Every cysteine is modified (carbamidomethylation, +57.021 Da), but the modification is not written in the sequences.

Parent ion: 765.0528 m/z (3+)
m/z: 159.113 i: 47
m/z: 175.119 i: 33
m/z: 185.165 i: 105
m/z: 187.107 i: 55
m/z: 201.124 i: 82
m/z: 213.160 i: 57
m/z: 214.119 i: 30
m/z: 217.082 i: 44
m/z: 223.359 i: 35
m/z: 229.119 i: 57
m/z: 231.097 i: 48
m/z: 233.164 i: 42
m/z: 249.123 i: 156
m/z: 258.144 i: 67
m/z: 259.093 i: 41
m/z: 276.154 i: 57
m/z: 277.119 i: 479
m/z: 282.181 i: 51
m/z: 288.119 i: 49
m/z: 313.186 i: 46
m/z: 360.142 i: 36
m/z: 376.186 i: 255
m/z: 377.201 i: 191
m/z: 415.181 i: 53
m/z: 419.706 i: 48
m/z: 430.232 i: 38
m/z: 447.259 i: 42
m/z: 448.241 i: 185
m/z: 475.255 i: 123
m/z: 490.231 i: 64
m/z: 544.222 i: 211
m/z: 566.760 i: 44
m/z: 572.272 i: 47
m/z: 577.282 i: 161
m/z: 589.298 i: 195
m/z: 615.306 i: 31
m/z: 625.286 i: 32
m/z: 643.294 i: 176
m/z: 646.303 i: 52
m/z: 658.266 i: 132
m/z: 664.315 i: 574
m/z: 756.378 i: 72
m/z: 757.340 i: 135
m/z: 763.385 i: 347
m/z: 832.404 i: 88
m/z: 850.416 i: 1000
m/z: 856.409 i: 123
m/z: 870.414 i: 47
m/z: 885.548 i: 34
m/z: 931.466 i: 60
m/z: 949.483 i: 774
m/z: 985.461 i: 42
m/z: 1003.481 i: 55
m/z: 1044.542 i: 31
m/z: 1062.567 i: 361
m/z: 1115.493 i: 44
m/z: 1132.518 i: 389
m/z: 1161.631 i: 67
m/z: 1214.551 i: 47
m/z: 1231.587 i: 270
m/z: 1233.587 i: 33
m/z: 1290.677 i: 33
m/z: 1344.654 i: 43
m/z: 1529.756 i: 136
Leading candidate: FEVVNPSTEEVIVSVSEATEK (0.99)
PTMs: none; Molecular formula: C100H161N23O38; Mass error: -0.3 ppm; Matched intensity: 88%; Backbone bonds with an ion: 15 of 20; Protein match: Aldehyde dehydrogenase (BJF96_g7982, A0A2J8BVM0); Termini: one end was not made by the enzyme
Peaks accounted for:
276.154: y2 +EK
377.201: y3 +T
448.241: y4 +A
577.282: y5 +E
664.315: y6 +S
763.385: y7 +V
850.416: y8 +S
949.483: y9 +V
1062.567: y10 +I
1161.631: y11 +V
1290.677: y12 +E
277.119: b2 +FE
376.186: b3 +V
475.255: b4 +V
589.298: b5 +N
1003.481: b9
1132.518: b10 +E
1231.587: b11 +V
1344.654: b12 +I
258.144: y2-H2O
430.232: y4-H2O
646.303: y6-H2O
832.404: y8-H2O
931.466: y9-H2O
572.272: b5-NH3
856.409: b8-H2O
985.461: b9-H2O
1115.493: b10-NH3
1214.551: b11-NH3
249.123: a2
447.259: a4
159.113: internal-VS-CO
185.165: internal-VI-CO
187.107: internal-VS
201.124: internal-EV-CO
213.160: internal-VI
214.119: internal-VN
217.082: internal-SE
229.119: internal-EV
231.097: internal-TE
259.093: internal-EE
288.119: internal-SEA
313.186: internal-VVN
360.142: internal-TEE
415.181: internal-PSTE
544.222: internal-PSTEE
643.294: internal-PSTEEV

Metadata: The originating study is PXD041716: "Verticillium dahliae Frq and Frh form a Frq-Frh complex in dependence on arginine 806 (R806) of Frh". Sampled organism(s): Verticillium dahliae JR2. Recorded for this sample: strain: JR2; material: mycelium; medium: simulated xylem medium; time: 2 days; extract: GFP pull-down eluate. Cleaved with trypsin. Analysis was carried out on Q Exactive HF. The software merged each recognised isotope cluster into one peak at charge 1.